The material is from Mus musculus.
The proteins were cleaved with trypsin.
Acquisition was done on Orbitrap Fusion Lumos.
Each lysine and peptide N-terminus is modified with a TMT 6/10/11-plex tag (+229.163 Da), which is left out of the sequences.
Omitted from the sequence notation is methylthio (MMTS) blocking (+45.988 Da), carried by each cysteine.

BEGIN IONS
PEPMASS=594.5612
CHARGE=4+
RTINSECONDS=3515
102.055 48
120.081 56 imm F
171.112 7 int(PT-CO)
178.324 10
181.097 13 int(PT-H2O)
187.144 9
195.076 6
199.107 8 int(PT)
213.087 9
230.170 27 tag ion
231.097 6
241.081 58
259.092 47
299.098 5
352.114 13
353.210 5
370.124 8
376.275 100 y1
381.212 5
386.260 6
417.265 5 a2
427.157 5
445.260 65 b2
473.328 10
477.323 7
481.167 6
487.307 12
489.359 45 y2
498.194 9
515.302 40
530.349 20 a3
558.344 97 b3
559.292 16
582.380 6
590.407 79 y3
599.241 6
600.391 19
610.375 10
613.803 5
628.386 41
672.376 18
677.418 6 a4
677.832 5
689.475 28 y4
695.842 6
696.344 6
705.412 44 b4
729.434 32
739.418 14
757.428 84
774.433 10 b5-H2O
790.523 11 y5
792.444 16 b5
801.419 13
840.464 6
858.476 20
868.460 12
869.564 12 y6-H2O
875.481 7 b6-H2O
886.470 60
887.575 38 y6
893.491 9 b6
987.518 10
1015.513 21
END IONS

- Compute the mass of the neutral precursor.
  2374.216 Da, obtained as 4 × (m/z − 1.00728).

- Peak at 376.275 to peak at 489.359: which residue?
  It works out to 113.084, which fits leucine or isoleucine (L/I) (residue mass 113.084).

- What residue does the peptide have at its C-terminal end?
  Residue: lysine (K).

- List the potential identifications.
  SQIFSTAS[Phospho]DNQPTVTIK (high); alternatively SQIFST[Phospho]ASDNQPTVTIK (very low)

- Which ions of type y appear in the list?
  y1, y2, y3, y4, y5 and y6.

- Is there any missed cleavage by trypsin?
  None.

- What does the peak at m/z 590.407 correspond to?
  m/z: 590.407 | Ion: y3 | Description: the last 3 residues (TIK), charge 1+